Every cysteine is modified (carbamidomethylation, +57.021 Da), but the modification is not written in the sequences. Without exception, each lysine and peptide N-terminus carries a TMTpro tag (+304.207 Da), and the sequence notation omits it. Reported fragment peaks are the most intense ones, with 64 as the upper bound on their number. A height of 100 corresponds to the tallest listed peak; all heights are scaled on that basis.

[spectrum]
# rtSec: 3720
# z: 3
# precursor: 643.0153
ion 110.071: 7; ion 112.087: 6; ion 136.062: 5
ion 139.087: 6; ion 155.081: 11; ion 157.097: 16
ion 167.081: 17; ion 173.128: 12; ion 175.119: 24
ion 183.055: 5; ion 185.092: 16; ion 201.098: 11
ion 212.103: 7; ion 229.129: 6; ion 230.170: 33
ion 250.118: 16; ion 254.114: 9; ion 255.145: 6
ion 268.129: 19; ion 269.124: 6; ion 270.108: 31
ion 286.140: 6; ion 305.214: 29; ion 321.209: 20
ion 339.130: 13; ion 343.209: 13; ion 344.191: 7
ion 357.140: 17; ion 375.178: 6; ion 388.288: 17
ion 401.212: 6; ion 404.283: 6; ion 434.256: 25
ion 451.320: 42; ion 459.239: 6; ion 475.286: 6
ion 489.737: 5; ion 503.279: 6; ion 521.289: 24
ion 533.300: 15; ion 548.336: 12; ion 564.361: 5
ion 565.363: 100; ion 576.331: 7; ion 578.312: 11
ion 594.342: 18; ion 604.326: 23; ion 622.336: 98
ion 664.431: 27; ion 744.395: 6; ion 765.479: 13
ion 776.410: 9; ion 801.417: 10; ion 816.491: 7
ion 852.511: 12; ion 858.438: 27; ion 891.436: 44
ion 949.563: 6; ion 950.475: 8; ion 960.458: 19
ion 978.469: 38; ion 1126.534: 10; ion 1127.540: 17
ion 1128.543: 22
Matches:
  ESTPGDSPSTVNK: 0.99
Modified residues: only the fixed ones
Theoretical neutral mass: 1926.0191 Da
Precursor mass error: +2.6 ppm
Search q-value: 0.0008
Source protein: Ubiquitin-associated protein 2 (UBAP2, Q5T6F2)
Residues: 467-479
Taxon: Homo sapiens
Neutral mass: 1926.024 Da
Matched peaks: 565.363 = y2; 622.336 = b3; 891.436 = b6; 451.320 = y1; 978.469 = b7; 270.108 = internal PGD; 305.214 = whole tag; 664.431 = y3; 434.256 = b1; 521.289 = b2; 604.326 = b3-H2O; 960.458 = b7-H2O; 268.129 = internal STP-H2O; 594.342 = a3; 167.081 = internal SP-H2O; 357.140 = internal PGDS; 185.092 = internal SP; 157.097 = internal SP-CO; 765.479 = y4; 548.336 = y2-NH3; 852.511 = y5; 155.081 = internal PG; 776.410 = b5; 950.475 = a7; 286.140 = internal STP; 503.279 = b2-H2O; 475.286 = y6 2+; 949.563 = y6

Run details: Species of origin: Homo sapiens. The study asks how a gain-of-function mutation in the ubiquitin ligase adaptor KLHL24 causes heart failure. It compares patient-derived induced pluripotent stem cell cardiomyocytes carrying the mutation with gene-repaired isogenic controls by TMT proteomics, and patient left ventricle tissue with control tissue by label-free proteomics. For digestion, trypsin was used. The instrument was Orbitrap Exploris 480, and the fragmentation method was HCD.